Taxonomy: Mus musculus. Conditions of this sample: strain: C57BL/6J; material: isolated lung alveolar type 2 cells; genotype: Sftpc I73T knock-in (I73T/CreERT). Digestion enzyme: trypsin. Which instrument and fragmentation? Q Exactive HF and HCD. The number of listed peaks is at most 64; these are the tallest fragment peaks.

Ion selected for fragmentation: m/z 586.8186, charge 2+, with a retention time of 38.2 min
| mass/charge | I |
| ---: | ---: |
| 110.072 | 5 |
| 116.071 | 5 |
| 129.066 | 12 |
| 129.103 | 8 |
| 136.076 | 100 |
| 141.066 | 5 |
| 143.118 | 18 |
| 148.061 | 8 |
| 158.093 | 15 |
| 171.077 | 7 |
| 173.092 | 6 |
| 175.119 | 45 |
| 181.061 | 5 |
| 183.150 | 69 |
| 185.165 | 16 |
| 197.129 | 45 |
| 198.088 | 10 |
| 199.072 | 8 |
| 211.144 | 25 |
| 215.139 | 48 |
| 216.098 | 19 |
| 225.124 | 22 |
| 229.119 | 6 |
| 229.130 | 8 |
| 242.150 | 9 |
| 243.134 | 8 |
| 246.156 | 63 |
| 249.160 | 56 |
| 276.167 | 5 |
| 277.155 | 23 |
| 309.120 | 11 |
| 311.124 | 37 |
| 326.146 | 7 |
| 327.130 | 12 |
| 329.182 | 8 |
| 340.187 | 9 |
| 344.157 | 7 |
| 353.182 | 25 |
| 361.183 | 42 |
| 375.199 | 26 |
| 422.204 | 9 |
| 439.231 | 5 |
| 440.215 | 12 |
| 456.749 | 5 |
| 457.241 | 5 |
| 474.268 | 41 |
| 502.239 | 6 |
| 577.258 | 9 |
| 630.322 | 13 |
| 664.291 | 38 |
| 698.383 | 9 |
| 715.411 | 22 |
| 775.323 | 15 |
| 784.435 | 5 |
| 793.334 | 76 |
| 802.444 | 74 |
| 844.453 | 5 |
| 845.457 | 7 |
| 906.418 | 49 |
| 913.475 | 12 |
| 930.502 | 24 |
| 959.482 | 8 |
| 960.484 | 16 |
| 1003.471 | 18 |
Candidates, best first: {"ELQSQIVEAR": "99%"}
PTMs: none
Formula: C49H85N15O18
Theoretical neutral mass: 1171.6197 Da
Precursor mass error: +2.5 ppm
Matched intensity: 36%
Cleavages seen: 7 of 9
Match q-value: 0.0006
From protein: Dolichol-phosphate mannosyltransferase subunit 3 (Dpm3, Q9D1Q4)
Position in protein: 73-82
Protein's organism: Mus musculus
Assignments: 175.119 (y1) | 246.156 (y2) | 375.199 (y3) | 474.268 (y4) | 715.411 (y6) | 802.444 (y7) | 930.502 (y8) | 243.134 (b2) | 158.093 (y1-NH3) | 229.130 (y2-NH3) | 457.241 (y4-NH3) | 698.383 (y6-NH3) | 784.435 (y7-H2O) | 913.475 (y8-NH3) | 456.749 (y8-H2O^2) | 225.124 (b2-H2O) | 353.182 (b3-H2O) | 440.215 (b4-H2O) | 215.139 (a2) | 326.146 (int(QSQ-H2O)) | 329.182 (int(LQS)) | 344.157 (int(QSQ))